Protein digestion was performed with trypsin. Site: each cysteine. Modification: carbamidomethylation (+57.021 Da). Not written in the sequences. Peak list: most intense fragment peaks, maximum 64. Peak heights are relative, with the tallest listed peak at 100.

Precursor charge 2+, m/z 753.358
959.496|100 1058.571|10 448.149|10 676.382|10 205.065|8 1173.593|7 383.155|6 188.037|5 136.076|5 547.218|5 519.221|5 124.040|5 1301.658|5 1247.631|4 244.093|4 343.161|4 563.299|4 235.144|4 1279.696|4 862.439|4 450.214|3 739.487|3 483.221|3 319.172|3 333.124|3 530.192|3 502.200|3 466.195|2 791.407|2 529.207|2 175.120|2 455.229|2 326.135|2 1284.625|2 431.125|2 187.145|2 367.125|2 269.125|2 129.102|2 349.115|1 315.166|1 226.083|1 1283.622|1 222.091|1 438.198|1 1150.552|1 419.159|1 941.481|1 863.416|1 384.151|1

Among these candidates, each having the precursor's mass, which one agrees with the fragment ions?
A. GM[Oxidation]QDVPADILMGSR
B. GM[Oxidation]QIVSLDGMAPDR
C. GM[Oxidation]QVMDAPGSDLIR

A; GM[Oxidation]QDVPADILMGSR. Matches (b and y ions) = 15 for A, 5 for B and 5 for C.

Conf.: near certain, 99%
Fragment matches: {"y9": 959.496, "y10": 1058.571, "b4": 448.149, "y6": 676.382, "b2": 205.065, "y11": 1173.593, "b5": 547.218, "a5": 519.221, "y12": 1301.658, "QD internal": 244.093, "QDV internal": 343.161, "y5": 563.299, "y8": 862.439, "y4": 450.214, "b5-CH4SO": 483.221, "y3": 319.172, "b3": 333.124, "b5-NH3": 530.192, "y7": 791.407, "b5-H2O": 529.207, "y1": 175.120, "y12-NH3": 1284.625, "b4-NH3": 431.125, "b3-CH4SO": 269.125, "y12-H2O": 1283.622, "y9-H2O": 941.481, "b4-CH4SO": 384.151}